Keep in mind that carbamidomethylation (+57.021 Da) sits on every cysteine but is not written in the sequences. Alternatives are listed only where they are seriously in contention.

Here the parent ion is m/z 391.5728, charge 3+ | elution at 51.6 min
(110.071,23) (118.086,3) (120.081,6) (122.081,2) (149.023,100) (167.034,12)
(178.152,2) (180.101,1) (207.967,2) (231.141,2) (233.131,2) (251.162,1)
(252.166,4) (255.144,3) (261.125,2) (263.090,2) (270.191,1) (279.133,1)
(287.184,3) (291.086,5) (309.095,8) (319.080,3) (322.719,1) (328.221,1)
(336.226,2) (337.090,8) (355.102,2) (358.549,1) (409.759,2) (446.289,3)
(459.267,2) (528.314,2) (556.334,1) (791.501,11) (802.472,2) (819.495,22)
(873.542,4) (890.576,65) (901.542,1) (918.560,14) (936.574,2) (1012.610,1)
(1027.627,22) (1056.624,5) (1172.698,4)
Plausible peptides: {"RLFRVFVHV": "99%"}
Modified residues: none; Molecular formula: C57H89N17O10; Theoretical neutral mass: 1171.6978 Da; Precursor error: -1.1 ppm; Matched intensity: 26%; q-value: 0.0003
Annotated peaks: H immonium (110.07); y1 (118.09); F immonium (120.08); y2 (255.14); b2 (270.19); b4^2 (287.18); b8^2 (528.31); b4-NH3 (556.33); a6 (791.50); b6-NH3 (802.47); b6 (819.50); b7-NH3 (901.54); b7 (918.56); prec (1172.70)

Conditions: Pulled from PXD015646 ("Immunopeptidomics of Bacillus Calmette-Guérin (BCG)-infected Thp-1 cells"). The sample: organism: Homo sapiens infected with Mycobacterium bovis BCG; strain: THP-1; material: macrophage-like cells (PMA-differentiated); treatment: infection with BCG-GFP; extract: HLA class I-bound peptides (W6/32 immunoprecipitation); fraction: pooled odd HPLC fractions. No enzymatic digestion preceded the measurement of these peptides. Instrument | Orbitrap Fusion Lumos.